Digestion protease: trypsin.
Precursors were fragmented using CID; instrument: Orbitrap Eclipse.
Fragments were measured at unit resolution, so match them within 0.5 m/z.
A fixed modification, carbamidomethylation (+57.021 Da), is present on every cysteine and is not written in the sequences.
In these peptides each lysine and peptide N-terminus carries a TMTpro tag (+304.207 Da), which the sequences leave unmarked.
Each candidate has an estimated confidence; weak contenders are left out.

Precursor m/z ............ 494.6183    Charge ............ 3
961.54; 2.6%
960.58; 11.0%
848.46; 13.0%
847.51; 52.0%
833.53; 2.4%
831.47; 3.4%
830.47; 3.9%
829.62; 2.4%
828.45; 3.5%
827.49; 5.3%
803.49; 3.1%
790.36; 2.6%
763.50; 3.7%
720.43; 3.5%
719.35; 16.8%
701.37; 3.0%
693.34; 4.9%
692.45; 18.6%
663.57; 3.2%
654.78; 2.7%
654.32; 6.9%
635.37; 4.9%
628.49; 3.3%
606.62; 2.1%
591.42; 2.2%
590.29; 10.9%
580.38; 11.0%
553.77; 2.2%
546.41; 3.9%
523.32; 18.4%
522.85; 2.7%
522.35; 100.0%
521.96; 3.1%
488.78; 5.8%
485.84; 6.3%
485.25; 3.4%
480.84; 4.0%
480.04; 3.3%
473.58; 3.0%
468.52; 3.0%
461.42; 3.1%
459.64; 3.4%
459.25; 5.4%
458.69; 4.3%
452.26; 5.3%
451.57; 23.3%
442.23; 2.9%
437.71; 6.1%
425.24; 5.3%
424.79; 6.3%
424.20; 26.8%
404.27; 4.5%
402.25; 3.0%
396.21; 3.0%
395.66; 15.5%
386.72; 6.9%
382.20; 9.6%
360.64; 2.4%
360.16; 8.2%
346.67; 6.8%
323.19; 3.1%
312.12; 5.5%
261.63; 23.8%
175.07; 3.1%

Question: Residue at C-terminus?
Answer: R (arginine).

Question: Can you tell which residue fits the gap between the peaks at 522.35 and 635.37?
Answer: The match is leucine or isoleucine (L/I): gap 113.02, residue mass 113.08.

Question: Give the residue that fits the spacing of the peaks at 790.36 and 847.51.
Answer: A difference of 57.15 is observed; it matches glycine (G), residue mass 57.02.

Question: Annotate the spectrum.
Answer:
  175.07 y1
  312.12 y2
  522.35 y4
  261.63 y4 2+
  635.37 y5
  692.45 y6
  346.67 y6 2+
  763.50 y7
  382.20 y7 2+
  404.27 b1
  461.42 b2
  590.29 b3
  719.35 b4
  790.36 b5
  395.66 b5 2+
  847.51 b6
  424.20 b6 2+
  960.58 b7
  654.32 b10 2+
  701.37 b4-H2O
  360.16 b4 2+ or y10 3+
  591.42 b3 isotope
  693.34 y6 isotope
  720.43 b4 isotope
  848.46 b6 isotope
  961.54 b7 isotope

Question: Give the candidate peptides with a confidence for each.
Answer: VGEEAGLPLHR - 0.99

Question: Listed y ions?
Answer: y1, y2, y4, y5, y6 and y7.

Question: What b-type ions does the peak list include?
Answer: b1, b2, b3, b4, b5, b6, b7 and b10.

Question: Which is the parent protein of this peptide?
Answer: Bifunctional protein: zinc-containing alcohol dehydrogenase, quinone oxidoreductase (NADPH:quinone reductase), Similar to arginate lyase (KY5_7318, A0A291QLE4), residues 301 to 311.

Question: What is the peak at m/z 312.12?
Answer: Peak m/z 312.12 -> y2: the last 2 residues (HR), charge 1+.